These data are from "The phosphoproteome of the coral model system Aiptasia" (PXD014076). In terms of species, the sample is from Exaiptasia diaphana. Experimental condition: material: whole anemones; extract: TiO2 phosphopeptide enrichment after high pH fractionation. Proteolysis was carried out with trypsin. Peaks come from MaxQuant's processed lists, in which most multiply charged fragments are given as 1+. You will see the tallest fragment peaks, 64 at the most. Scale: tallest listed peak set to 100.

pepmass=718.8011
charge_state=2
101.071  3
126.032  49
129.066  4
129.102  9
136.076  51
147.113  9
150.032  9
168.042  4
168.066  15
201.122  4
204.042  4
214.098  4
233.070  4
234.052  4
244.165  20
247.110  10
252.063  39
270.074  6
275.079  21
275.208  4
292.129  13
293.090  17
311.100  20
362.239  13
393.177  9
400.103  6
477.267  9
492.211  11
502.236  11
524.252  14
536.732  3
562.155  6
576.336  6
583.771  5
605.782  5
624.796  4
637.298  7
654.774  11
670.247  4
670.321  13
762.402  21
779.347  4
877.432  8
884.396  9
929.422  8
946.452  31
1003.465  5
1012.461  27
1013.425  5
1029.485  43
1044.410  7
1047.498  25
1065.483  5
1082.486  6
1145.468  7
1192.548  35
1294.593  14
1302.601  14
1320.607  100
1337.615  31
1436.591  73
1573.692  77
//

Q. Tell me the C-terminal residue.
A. K = lysine.

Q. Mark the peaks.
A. 147.113 -> y1 +K, 275.208 -> y2 +K, 362.239 -> y3 +S, 477.267 -> y4 +D, 576.336 -> y5 +V, 762.402 -> y7 +GE, 877.432 -> y8 +D, 1145.468 -> y10 +TS[Phospho], 654.774 -> y11++ +Y, 129.066 -> b2 +GA, 292.129 -> b3 +Y, 393.177 -> b4 +T, 129.102 -> y1-H2O, 946.452 -> y9-H3PO4, 1047.498 -> y10-H3PO4, 524.252 -> y10-H3PO4++, 605.782 -> y11-H3PO4++, 101.071 -> a2, 1436.591 -> p, 136.076 -> imm Y

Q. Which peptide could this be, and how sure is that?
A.
1. GAYTS[Phospho]DGEVDSKK (confidence 0.99)

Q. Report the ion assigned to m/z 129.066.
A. The m/z 129.066 peak is b2, meaning the first 2 residues (GA), charge 1+.

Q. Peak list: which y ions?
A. y1, y2, y3, y4, y5, y7, y8, y10 and y11.